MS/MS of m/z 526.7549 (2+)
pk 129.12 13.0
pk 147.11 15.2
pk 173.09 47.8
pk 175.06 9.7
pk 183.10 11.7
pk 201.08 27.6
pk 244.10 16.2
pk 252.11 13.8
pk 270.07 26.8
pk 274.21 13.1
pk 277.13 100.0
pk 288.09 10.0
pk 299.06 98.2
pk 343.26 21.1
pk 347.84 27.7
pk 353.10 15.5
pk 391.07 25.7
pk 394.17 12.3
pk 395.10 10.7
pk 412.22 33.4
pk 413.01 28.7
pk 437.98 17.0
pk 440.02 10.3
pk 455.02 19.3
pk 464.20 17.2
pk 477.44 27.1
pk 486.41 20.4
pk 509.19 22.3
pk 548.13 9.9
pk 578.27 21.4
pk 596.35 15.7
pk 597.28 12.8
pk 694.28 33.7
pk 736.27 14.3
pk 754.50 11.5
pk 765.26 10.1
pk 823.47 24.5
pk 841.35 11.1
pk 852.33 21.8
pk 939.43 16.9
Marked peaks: y5^2 (299.06); a2 (173.09); y6 (694.28); y4-H3PO4 (412.22); y6^2 (347.84); b2 (201.08); b3-H2O (270.07); y8 (852.33); y3 (343.26); y9 (939.43); y6-H3PO4 (596.35); y1 (147.11); y1-H2O (129.12); y5 (597.28); b2-H2O (183.10); y9-H3PO4 (841.35); y7 (765.26); b3 (288.09)
Possible sequences: {"ISSAPSS(+79.97)PVK": 0.90, "ISSAPS(+79.97)SPVK": 0.10}
Chemical formula: C42H74N11O18P; Mass error: +0.1 ppm; From protein: Transcription factor E2F8 (E2f8, Q58FA4); Location: 410-419; Residues the ladder does not order: S6-S7, P8-V9

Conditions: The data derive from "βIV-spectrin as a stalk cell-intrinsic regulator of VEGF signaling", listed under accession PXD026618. The biological source of the sample is Mus musculus. The study asks how the cytoskeletal protein betaIV-spectrin regulates sprouting angiogenesis and VEGF receptor 2 signaling. Proteomes and phosphoproteomes of control and betaIV-spectrin knockdown (shRNA) mouse embryonic endothelial cells were compared by label-free LC-MS/MS. The sample: material: endothelial cells; extract: phosphopeptide enrichment, Fe-NTA. The instrument in this experiment was Orbitrap Fusion Lumos. Low-resolution MS/MS; allow 0.5 m/z on fragment masses.